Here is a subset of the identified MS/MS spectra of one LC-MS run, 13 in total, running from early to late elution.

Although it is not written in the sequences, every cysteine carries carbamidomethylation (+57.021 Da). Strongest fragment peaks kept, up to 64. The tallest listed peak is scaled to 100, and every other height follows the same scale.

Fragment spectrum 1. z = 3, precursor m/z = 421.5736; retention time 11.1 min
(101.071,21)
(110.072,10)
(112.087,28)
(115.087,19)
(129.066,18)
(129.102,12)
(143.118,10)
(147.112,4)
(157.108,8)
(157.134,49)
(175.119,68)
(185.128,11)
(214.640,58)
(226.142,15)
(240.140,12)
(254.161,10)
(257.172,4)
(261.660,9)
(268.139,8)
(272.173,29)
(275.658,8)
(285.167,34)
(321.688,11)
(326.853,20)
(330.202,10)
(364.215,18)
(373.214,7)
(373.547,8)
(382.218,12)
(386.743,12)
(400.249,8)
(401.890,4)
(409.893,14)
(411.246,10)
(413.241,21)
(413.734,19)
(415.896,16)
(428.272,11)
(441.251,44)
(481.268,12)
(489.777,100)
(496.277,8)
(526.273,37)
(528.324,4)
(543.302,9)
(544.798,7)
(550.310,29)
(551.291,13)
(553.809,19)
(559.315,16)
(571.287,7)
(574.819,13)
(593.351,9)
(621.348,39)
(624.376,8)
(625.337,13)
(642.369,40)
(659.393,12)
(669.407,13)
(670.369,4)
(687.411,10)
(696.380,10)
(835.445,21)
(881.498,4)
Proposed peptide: GARPPAAVDRPR
Conf.: 99%
Calculated mass: 1261.7004 Da
Precursor mass error: -1.1 ppm
Share of listed intensity explained: 68%
Organism: Frankia alni
Precursor neutral mass: 1261.699 Da
Residues the ladder does not order: G1-A2
Ions assigned: 101.071 -> a2, 112.087 -> R-NH3 immonium, 129.066 -> b2, 157.108 -> y1-H2O, 175.119 -> y1, 214.640 -> y3++, 240.140 -> b5++, 254.161 -> y2-H2O, 257.172 -> a3, 268.139 -> b3-NH3, 272.173 -> y2, 275.658 -> b6++, 285.167 -> b3, 321.688 -> y5++, 326.853 -> y9+++, 382.218 -> b4, 411.246 -> y3-NH3, 415.896 -> parent-NH3+++, 428.272 -> y3, 441.251 -> y8++, 481.268 -> y9-NH3++, 489.777 -> y9++, 496.277 -> b10++, 526.273 -> y4-NH3, 543.302 -> y4, 544.798 -> b11++, 550.310 -> b6, 559.315 -> y10-NH3++, 593.351 -> a7, 621.348 -> b7, 625.337 -> y5-NH3, 642.369 -> y5, 696.380 -> y6-NH3, 835.445 -> b9, 881.498 -> y8

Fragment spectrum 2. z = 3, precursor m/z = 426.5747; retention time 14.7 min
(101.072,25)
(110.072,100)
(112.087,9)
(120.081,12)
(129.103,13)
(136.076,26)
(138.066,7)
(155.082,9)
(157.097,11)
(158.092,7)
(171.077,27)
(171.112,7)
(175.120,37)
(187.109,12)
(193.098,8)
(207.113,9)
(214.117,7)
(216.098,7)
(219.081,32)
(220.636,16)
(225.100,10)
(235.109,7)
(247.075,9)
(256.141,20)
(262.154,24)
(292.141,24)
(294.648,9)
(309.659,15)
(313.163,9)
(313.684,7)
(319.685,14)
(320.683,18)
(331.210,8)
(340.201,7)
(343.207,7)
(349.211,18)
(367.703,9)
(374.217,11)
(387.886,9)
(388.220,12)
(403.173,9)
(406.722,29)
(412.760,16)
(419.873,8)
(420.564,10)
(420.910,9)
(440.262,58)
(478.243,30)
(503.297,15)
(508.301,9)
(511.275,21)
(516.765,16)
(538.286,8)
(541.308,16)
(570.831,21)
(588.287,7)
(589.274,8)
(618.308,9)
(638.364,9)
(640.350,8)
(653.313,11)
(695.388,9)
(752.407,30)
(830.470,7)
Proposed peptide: HSQTPPSVLRR
Conf.: 90%
Calculated mass: 1276.7000 Da
Precursor mass error: +1.8 ppm
Share of listed intensity explained: 23%
Organism: Frankia alni
Precursor neutral mass: 1276.702 Da
Residues the ladder does not order: Q3-T4, P5-R10
Ions assigned: 101.072 -> Q immonium, 110.072 -> H immonium, 112.087 -> R-NH3 immonium, 158.092 -> y1-NH3, 175.120 -> y1, 225.100 -> b2, 412.760 -> y7++, 420.564 -> parent-H2O+++, 570.831 -> y10++

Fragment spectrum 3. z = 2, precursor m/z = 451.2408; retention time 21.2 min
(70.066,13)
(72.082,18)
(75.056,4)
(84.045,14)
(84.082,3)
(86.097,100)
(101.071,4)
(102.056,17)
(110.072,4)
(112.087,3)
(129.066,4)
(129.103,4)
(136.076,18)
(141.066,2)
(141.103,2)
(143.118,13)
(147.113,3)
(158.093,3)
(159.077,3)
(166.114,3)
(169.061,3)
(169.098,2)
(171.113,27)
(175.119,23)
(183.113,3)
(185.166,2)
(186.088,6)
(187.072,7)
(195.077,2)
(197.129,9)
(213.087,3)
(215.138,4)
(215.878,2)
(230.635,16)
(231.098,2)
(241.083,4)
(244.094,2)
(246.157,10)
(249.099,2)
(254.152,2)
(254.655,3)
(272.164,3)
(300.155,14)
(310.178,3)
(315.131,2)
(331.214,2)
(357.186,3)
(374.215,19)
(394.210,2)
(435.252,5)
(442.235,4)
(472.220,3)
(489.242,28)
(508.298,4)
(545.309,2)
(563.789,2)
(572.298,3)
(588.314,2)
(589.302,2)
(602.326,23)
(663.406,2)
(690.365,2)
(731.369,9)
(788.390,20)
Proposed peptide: LGEIDQAR
Conf.: 99%
Calculated mass: 900.4665 Da
Precursor mass error: +0.6 ppm
Share of listed intensity explained: 67%
Organism: Frankia alni
Precursor neutral mass: 900.467 Da
Residues the ladder does not order: none
Ions assigned: 84.045 -> E-H2O immonium, 86.097 -> L/I immonium, 101.071 -> Q immonium, 102.056 -> E immonium, 112.087 -> R-NH3 immonium, 143.118 -> a2, 158.093 -> y1-NH3, 159.077 -> int GE-CO, 169.061 -> int GE-H2O, 171.113 -> b2, 175.119 -> y1, 187.072 -> int GE, 244.094 -> int DQ, 246.157 -> y2, 272.164 -> a3, 300.155 -> b3, 315.131 -> int DQA, 357.186 -> y3-NH3, 374.215 -> y3, 442.235 -> parent-H2O++, 472.220 -> y4-NH3, 489.242 -> y4, 602.326 -> y5, 731.369 -> y6, 788.390 -> y7

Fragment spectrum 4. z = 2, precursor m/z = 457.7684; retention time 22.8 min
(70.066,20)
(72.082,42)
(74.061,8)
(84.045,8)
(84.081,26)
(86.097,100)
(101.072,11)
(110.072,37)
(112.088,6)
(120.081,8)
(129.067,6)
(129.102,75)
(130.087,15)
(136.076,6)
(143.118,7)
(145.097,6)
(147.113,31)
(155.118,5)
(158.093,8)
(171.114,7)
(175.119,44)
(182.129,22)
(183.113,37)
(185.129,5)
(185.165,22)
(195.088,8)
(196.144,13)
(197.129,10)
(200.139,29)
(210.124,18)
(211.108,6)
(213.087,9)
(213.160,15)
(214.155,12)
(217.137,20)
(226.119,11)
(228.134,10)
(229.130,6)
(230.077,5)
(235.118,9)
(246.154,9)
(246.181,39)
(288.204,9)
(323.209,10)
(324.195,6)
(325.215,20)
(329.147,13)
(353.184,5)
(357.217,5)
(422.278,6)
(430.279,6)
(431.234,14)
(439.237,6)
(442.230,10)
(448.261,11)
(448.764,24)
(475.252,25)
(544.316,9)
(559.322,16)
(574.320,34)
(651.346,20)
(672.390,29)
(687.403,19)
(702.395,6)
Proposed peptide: QVIVNDVK
Conf.: 99%
Calculated mass: 913.5233 Da
Precursor mass error: -1.1 ppm
Share of listed intensity explained: 57%
Organism: Frankia alni
Precursor neutral mass: 913.522 Da
Residues the ladder does not order: Q1-V2, N5-D6
Ions assigned: 72.082 -> V immonium, 84.045 -> Q-NH3 immonium, 84.081 -> K-NH3 immonium, 86.097 -> L/I immonium, 101.072 -> a1, 129.102 -> y1-H2O, 130.087 -> y1-NH3, 147.113 -> y1, 185.165 -> int VI-CO, 200.139 -> a2, 210.124 -> b2-H2O, 211.108 -> b2-NH3, 213.160 -> int VI, 228.134 -> b2, 230.077 -> int ND, 246.181 -> y2, 323.209 -> b3-H2O, 324.195 -> b3-NH3, 329.147 -> int VND, 422.278 -> b4-H2O, 442.230 -> int IVND, 448.764 -> parent-H2O++, 475.252 -> y4, 574.320 -> y5, 651.346 -> b6-H2O, 687.403 -> y6

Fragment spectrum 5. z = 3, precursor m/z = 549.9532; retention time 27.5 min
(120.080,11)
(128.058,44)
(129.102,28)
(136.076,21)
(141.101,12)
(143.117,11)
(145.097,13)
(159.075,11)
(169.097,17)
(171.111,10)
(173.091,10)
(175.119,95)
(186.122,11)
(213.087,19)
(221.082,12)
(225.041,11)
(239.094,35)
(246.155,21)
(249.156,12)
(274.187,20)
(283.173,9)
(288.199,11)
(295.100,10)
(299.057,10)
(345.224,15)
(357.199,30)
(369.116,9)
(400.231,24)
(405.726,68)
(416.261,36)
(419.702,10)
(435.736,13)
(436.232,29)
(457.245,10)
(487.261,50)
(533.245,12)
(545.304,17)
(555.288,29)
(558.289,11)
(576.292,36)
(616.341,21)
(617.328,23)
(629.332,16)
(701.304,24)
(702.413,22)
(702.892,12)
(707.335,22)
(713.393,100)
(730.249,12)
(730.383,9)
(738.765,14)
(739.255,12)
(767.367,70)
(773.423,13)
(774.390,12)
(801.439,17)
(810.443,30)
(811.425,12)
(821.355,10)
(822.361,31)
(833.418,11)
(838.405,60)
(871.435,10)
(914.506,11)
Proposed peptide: ARTPEPDAPPAAALDR
Conf.: 90%
Calculated mass: 1646.8376 Da
Precursor mass error: +0.1 ppm
Share of listed intensity explained: 37%
Organism: Frankia alni
Precursor neutral mass: 1646.838 Da
Residues the ladder does not order: A1-E5, P6-D7, A12-D15
Ions assigned: 175.119 -> y1, 357.199 -> y7++, 405.726 -> y8++, 419.702 -> b8++, 545.304 -> y5, 555.288 -> b5, 616.341 -> y6, 713.393 -> y7, 767.367 -> b7, 810.443 -> y8, 838.405 -> b8

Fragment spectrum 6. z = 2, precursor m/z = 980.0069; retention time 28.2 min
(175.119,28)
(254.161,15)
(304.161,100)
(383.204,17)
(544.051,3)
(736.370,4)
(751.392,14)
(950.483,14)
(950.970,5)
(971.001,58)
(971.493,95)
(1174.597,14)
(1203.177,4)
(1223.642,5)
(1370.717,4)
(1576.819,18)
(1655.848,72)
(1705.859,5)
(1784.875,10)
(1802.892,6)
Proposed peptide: RPEGPQAPGGVQPVAVDER
Conf.: 90%
Calculated mass: 1957.9970 Da
Precursor mass error: +1.2 ppm
Share of listed intensity explained: 95%
Organism: Frankia alni
Precursor neutral mass: 1957.999 Da
Residues the ladder does not order: G4-A7, P8-Q12, P13-V14, A15-D17
Ions assigned: 175.119 -> y1, 254.161 -> b2, 304.161 -> y2, 383.204 -> b3, 736.370 -> b7, 751.392 -> y15-H2O++, 971.001 -> parent-H2O++, 971.493 -> parent-NH3++, 1174.597 -> b12, 1223.642 -> y12, 1370.717 -> b14, 1576.819 -> y16, 1655.848 -> b17, 1705.859 -> y17, 1784.875 -> b18, 1802.892 -> y18

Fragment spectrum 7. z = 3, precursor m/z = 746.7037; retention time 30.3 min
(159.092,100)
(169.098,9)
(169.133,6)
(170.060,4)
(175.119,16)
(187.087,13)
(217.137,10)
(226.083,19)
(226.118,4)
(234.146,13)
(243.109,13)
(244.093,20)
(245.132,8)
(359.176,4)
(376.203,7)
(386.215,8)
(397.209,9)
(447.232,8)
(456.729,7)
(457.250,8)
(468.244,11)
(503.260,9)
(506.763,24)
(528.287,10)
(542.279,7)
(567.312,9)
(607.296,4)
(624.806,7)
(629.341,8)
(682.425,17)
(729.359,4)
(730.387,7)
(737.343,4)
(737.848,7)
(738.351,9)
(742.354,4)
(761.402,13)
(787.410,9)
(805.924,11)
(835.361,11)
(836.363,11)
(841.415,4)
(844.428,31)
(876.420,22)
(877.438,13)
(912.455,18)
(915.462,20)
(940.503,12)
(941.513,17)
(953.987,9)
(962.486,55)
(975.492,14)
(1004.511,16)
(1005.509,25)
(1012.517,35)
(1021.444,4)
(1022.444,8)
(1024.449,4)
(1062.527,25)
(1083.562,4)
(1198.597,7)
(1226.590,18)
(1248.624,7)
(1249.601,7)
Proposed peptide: GAWPTDGRGGTVAPAGGTTAAGPGR
Conf.: 99%
Calculated mass: 2237.0937 Da
Precursor mass error: -2.0 ppm
Share of listed intensity explained: 47%
Organism: Frankia alni
Precursor neutral mass: 2237.089 Da
Residues the ladder does not order: G1-W3, P4-D6, G7-V12, G22-G24
Ions assigned: 159.092 -> W immonium, 169.098 -> int AP, 175.119 -> y1, 226.118 -> int PAG, 386.215 -> y4, 457.250 -> y5, 506.763 -> y12++, 528.287 -> y6, 542.279 -> y13++, 629.341 -> y7, 730.387 -> y8, 787.410 -> y9, 805.924 -> y19++, 844.428 -> y10, 915.462 -> y11, 953.987 -> y22-NH3++, 962.486 -> y22++, 1012.517 -> y12, 1083.562 -> y13, 1198.597 -> a13, 1226.590 -> b13
Probably co-isolated: ENWSVDGHVAYSK (2+), giving 234.146 -> y2, 244.093 -> b2, 397.209 -> y3, 468.244 -> y4, 567.312 -> y5, 876.420 -> y8, 975.492 -> y9, 1024.449 -> b9, 1062.527 -> y10

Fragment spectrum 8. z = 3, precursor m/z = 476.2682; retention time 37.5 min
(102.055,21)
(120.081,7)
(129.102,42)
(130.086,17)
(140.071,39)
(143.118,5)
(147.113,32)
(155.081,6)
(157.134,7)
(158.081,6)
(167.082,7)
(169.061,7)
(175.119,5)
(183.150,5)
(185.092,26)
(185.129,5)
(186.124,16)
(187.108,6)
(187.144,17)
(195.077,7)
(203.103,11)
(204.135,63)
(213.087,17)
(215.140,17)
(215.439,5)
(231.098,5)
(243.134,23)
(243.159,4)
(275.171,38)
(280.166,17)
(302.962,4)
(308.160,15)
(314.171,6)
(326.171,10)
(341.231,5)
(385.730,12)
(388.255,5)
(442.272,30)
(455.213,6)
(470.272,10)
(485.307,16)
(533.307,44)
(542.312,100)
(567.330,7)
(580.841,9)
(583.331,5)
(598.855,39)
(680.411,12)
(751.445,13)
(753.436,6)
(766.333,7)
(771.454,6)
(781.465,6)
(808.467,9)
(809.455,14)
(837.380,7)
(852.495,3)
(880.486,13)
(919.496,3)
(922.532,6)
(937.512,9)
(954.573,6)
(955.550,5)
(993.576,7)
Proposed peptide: ETLEALREPLAGK
Conf.: 99%
Calculated mass: 1425.7827 Da
Precursor mass error: +0.0 ppm
Share of listed intensity explained: 67%
Organism: Frankia alni
Precursor neutral mass: 1425.783 Da
Residues the ladder does not order: E1-T2, R7-E8
Ions assigned: 102.055 -> a1, 129.102 -> y1-H2O, 130.086 -> y1-NH3, 147.113 -> y1, 157.134 -> int AL-CO, 185.129 -> int AL, 186.124 -> y2-H2O, 187.108 -> y2-NH3, 187.144 -> int TL-CO, 203.103 -> a2, 204.135 -> y2, 213.087 -> b2-H2O, 215.140 -> int TL, 231.098 -> b2, 243.134 -> int LE, 243.159 -> y5++, 275.171 -> y3, 314.171 -> int LEA, 326.171 -> b3-H2O, 341.231 -> int ALR, 385.730 -> y7++, 388.255 -> y4, 442.272 -> y8++, 455.213 -> b4-H2O, 470.272 -> int EALR, 485.307 -> y5, 533.307 -> y10-H2O++, 542.312 -> y10++, 598.855 -> y11++, 954.573 -> y9

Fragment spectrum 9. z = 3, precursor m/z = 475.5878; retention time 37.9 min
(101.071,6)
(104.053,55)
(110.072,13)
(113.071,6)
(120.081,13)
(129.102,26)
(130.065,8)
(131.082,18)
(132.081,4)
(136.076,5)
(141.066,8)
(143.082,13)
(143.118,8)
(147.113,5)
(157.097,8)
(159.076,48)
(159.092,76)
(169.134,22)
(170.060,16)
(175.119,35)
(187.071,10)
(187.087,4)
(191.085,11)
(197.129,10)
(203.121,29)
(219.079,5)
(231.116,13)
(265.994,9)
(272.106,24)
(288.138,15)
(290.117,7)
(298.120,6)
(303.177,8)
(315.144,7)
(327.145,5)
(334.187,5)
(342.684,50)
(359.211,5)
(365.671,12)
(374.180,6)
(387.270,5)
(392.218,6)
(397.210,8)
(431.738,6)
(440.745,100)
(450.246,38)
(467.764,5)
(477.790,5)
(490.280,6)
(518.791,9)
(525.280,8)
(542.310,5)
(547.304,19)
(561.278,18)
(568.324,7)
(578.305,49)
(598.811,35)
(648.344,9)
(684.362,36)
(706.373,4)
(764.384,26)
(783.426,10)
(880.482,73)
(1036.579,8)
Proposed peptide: ASMVGVPVHCLVR
Conf.: 99%
Calculated mass: 1423.7428 Da
Precursor mass error: -0.9 ppm
Share of listed intensity explained: 61%
Organism: Frankia alni
Precursor neutral mass: 1423.742 Da
Residues the ladder does not order: A1-S2, L11-V12
Ions assigned: 104.053 -> M immonium, 110.072 -> H immonium, 129.102 -> int VG-CO, 131.082 -> a2, 141.066 -> b2-H2O, 157.097 -> int VG, 159.076 -> b2, 169.134 -> int VP-CO, 175.119 -> y1, 191.085 -> int SM-CO, 197.129 -> int VP, 203.121 -> int MV-CO, 219.079 -> int SM, 231.116 -> int MV, 272.106 -> b3-H2O, 288.138 -> int MVG, 290.117 -> b3, 334.187 -> int PVH, 342.684 -> y5++, 387.270 -> y3, 392.218 -> y6++, 440.745 -> y7++, 490.280 -> y8++, 518.791 -> y9++, 547.304 -> y4, 568.324 -> y10++, 684.362 -> y5, 706.373 -> int PVHCLV, 783.426 -> y6, 880.482 -> y7, 1036.579 -> y9

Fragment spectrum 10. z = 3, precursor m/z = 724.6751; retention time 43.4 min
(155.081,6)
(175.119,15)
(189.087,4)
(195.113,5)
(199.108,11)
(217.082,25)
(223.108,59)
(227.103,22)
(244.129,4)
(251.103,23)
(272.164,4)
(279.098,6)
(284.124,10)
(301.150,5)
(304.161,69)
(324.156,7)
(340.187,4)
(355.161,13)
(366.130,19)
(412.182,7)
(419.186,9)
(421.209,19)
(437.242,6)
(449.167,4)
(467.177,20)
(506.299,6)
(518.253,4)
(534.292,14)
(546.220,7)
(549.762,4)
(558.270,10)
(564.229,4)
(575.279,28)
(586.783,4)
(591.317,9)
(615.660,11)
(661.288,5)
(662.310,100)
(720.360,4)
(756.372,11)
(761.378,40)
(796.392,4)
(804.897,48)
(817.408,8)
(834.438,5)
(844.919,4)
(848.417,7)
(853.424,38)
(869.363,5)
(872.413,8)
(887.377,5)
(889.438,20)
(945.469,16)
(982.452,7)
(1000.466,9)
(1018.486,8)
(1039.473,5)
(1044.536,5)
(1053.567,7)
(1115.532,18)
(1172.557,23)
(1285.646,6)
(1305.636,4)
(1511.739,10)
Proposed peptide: SYDTPPPEIGPEQVSGVDER
Conf.: 99%
Calculated mass: 2171.0019 Da
Precursor mass error: +0.7 ppm
Share of listed intensity explained: 91%
Organism: Frankia alni
Precursor neutral mass: 2171.003 Da
Residues the ladder does not order: S1-Y2, P7-E8
Ions assigned: 155.081 -> int GP, 175.119 -> y1, 189.087 -> int DT-CO, 195.113 -> int PP, 199.108 -> int TP, 217.082 -> int DT, 223.108 -> a2, 227.103 -> int PE, 244.129 -> int VSG, 251.103 -> b2, 279.098 -> int YD, 284.124 -> int GPE, 304.161 -> y2, 324.156 -> int PPE, 340.187 -> int PEI, 355.161 -> int PEQ, 366.130 -> b3, 412.182 -> int GPEQ, 419.186 -> y3, 421.209 -> int PPPE, 437.242 -> int PPEI, 449.167 -> b4-H2O, 467.177 -> b4, 518.253 -> y4, 534.292 -> int PPPEI, 546.220 -> b5-H2O, 549.762 -> y10-NH3++, 558.270 -> y10++, 564.229 -> b5, 575.279 -> y5, 586.783 -> y11++, 591.317 -> int PPPEIG, 661.288 -> b6, 662.310 -> y6, 756.372 -> y14++, 761.378 -> y7, 796.392 -> y15-NH3++, 804.897 -> y15++, 844.919 -> y16-NH3++, 853.424 -> y16++, 869.363 -> b8-H2O, 872.413 -> y8-NH3, 887.377 -> b8, 889.438 -> y8, 982.452 -> b9-H2O, 1000.466 -> b9, 1018.486 -> y9, 1039.473 -> b10-H2O, 1115.532 -> y10, 1172.557 -> y11, 1285.646 -> y12, 1511.739 -> y14

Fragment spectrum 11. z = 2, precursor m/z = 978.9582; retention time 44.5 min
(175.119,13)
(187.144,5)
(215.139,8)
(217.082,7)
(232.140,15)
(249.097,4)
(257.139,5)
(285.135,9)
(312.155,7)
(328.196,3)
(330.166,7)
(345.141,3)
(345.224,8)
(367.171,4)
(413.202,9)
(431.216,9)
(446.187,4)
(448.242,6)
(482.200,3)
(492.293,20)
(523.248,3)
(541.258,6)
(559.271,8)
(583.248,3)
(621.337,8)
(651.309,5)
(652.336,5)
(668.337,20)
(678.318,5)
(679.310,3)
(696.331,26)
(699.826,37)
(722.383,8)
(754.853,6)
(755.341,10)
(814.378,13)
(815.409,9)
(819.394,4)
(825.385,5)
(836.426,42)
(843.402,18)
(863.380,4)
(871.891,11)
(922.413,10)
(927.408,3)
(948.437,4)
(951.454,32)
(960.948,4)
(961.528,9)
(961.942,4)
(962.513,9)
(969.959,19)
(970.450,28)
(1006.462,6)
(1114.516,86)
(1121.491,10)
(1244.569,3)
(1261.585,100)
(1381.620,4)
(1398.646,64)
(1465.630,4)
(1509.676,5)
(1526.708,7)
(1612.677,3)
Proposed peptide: LTDTQHFYDNTEFLGR
Conf.: 99%
Calculated mass: 1955.9014 Da
Precursor mass error: +0.3 ppm
Share of listed intensity explained: 92%
Organism: Frankia alni
Precursor neutral mass: 1955.902 Da
Residues the ladder does not order: none
Ions assigned: 175.119 -> y1, 187.144 -> a2, 215.139 -> b2, 217.082 -> int TD, 232.140 -> y2, 257.139 -> int HF-CO, 285.135 -> int HF, 312.155 -> b3-H2O, 328.196 -> y3-NH3, 330.166 -> b3, 345.141 -> int DTQ, 345.224 -> y3, 367.171 -> int TQH, 413.202 -> b4-H2O, 431.216 -> b4, 446.187 -> int TDTQ, 482.200 -> int DTQH, 492.293 -> y4, 541.258 -> b5-H2O, 559.271 -> b5, 621.337 -> y5, 668.337 -> a6, 678.318 -> b6-H2O, 679.310 -> b6-NH3, 696.331 -> b6, 699.826 -> y11++, 722.383 -> y6, 754.853 -> y12-H2O++, 755.341 -> y12-NH3++, 814.378 -> y13++, 815.409 -> a7, 819.394 -> y7-NH3, 825.385 -> b7-H2O, 836.426 -> y7, 843.402 -> b7, 871.891 -> y14++, 922.413 -> y15++, 951.454 -> y8, 969.959 -> parent-H2O++, 970.450 -> parent-NH3++, 1006.462 -> b8, 1114.516 -> y9, 1121.491 -> b9, 1244.569 -> y10-NH3, 1261.585 -> y10, 1381.620 -> y11-NH3, 1398.646 -> y11, 1465.630 -> b12, 1509.676 -> y12-NH3, 1526.708 -> y12, 1612.677 -> b13

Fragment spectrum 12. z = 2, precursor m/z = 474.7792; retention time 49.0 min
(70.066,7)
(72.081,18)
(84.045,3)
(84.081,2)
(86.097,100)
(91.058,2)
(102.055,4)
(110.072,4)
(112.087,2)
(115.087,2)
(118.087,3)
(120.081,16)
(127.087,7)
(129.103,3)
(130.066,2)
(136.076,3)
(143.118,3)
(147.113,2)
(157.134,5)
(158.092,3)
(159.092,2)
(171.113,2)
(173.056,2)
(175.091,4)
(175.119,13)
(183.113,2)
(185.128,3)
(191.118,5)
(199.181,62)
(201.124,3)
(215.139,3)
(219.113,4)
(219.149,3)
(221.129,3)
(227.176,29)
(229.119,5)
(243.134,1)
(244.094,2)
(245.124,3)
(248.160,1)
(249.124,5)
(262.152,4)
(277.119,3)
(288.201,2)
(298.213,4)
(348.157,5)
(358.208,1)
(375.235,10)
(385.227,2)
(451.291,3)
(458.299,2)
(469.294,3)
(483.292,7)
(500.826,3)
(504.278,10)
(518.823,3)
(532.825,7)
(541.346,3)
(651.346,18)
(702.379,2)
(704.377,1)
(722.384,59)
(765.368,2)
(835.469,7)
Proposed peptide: LLAFEISR
Conf.: 99%
Calculated mass: 947.5440 Da
Precursor mass error: -0.2 ppm
Share of listed intensity explained: 76%
Organism: Frankia alni
Precursor neutral mass: 947.544 Da
Residues the ladder does not order: none
Ions assigned: 84.045 -> E-H2O immonium, 86.097 -> L/I immonium, 102.055 -> E immonium, 112.087 -> R-NH3 immonium, 120.081 -> F immonium, 157.134 -> int LA-CO, 158.092 -> y1-NH3, 175.119 -> y1, 183.113 -> int IS-H2O, 185.128 -> int LA, 191.118 -> int AF-CO, 199.181 -> a2, 201.124 -> int IS, 215.139 -> int EI-CO, 219.113 -> int AF, 227.176 -> b2, 243.134 -> int EI, 245.124 -> y2-NH3, 249.124 -> int FE-CO, 262.152 -> y2, 277.119 -> int FE, 298.213 -> b3, 348.157 -> int AFE, 358.208 -> y3-NH3, 375.235 -> y3, 504.278 -> y4, 651.346 -> y5, 704.377 -> y6-H2O, 722.384 -> y6, 835.469 -> y7

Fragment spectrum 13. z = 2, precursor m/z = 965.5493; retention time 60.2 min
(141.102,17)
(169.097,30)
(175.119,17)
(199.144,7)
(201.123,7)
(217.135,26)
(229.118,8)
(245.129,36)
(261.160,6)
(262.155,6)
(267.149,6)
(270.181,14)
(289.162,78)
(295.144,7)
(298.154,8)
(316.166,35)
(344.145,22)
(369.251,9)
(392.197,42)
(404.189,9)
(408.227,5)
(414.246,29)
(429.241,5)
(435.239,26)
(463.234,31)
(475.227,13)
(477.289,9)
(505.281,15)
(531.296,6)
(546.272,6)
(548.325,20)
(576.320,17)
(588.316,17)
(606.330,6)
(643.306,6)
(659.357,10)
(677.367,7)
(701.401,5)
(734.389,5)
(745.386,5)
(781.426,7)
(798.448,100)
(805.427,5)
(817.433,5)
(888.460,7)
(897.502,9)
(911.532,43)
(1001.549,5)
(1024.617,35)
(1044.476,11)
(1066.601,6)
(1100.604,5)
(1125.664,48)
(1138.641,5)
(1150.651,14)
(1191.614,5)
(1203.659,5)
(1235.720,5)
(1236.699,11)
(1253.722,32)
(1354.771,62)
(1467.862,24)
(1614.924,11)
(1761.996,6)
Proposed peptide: APFFLTQTLLPLLADGGR
Conf.: 90%
Calculated mass: 1929.0724 Da
Precursor mass error: +6.0 ppm
Share of listed intensity explained: 81%
Organism: Frankia alni
Precursor neutral mass: 1929.084 Da
Residues the ladder does not order: A1-P2
Ions assigned: 141.102 -> a2, 169.097 -> b2, 175.119 -> y1, 217.135 -> int PF-CO, 245.129 -> int PF, 261.160 -> int FL, 267.149 -> int FF-CO, 289.162 -> y3, 295.144 -> int FF, 298.154 -> b3-H2O, 316.166 -> b3, 392.197 -> int PFF, 404.189 -> y4, 408.227 -> int FFL, 435.239 -> a4, 463.234 -> b4, 475.227 -> y5, 505.281 -> int PFFL, 548.325 -> a5, 576.320 -> b5, 588.316 -> y6, 606.330 -> int PFFLT, 659.357 -> b6-H2O, 677.367 -> b6, 701.401 -> y7, 734.389 -> int PFFLTQ, 781.426 -> y8-NH3, 798.448 -> y8, 805.427 -> b7, 888.460 -> b8-H2O, 911.532 -> y9, 1001.549 -> b9-H2O, 1024.617 -> y10, 1125.664 -> y11, 1235.720 -> y12-H2O, 1236.699 -> y12-NH3, 1253.722 -> y12, 1354.771 -> y13, 1467.862 -> y14, 1614.924 -> y15, 1761.996 -> y16

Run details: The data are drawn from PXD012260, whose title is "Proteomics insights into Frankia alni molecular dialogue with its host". Species of origin: Frankia alni ACN14a. Recorded for this sample: strain: ACN14a. Cleaved with trypsin. The instrument was Q Exactive.